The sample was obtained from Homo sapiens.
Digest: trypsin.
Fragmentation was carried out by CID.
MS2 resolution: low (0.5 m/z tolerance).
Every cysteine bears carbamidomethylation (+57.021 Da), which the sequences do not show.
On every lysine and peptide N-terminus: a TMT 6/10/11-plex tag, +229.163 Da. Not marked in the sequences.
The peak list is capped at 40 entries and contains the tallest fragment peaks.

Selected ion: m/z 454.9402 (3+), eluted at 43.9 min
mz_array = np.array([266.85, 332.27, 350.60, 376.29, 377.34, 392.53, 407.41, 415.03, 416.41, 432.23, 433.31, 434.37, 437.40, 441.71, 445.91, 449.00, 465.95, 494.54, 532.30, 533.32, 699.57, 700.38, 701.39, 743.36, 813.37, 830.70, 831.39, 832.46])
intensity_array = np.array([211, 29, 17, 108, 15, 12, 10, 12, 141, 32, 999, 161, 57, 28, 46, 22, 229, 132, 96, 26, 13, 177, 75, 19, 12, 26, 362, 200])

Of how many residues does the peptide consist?
8 residues in total.

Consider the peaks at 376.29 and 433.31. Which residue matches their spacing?
The gap comes to 57.02. The residue that fits is glycine (G), residue mass 57.02.

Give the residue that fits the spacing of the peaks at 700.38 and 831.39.
The two peaks differ by 131.01; this matches methionine (M), residue mass 131.04.

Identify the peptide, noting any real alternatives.
1. LIDEMVGK	almost certain, 99%

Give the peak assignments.
433.31 y(2), 831.39 b(5), 465.95 b(6) 2+, 266.85 y(3) 2+, 832.46 b(5) isotope, 700.38 b(4), 434.37 y(2) isotope, 416.41 b(5) 2+, 494.54 b(7) 2+, 376.29 y(1), 532.30 y(3), 701.39 b(4) isotope, 332.27 y(4) 2+, 533.32 y(3) isotope, 449.00 prec-H2O 3+, 377.34 y(1) isotope